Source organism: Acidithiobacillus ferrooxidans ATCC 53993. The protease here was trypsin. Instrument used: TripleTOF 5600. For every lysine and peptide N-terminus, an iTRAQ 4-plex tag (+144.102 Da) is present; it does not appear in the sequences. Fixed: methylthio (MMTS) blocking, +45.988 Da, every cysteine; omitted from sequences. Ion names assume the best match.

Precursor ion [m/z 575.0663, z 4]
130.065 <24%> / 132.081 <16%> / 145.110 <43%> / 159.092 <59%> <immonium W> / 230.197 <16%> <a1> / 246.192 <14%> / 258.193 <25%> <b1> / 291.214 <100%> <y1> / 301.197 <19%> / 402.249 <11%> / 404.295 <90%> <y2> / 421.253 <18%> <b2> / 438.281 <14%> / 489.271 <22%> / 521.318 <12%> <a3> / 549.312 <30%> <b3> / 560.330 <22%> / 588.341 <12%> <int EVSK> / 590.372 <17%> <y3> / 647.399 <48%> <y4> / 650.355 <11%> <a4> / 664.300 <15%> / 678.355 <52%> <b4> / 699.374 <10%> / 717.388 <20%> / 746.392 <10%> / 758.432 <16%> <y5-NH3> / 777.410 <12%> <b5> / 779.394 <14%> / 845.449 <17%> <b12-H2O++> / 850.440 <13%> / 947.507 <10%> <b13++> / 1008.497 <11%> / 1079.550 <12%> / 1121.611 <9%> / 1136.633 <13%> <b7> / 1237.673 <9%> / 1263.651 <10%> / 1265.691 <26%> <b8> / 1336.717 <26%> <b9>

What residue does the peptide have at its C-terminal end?
K, lysine.

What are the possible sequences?
IYQEVSKEAWQGWLK
Confidence: 99%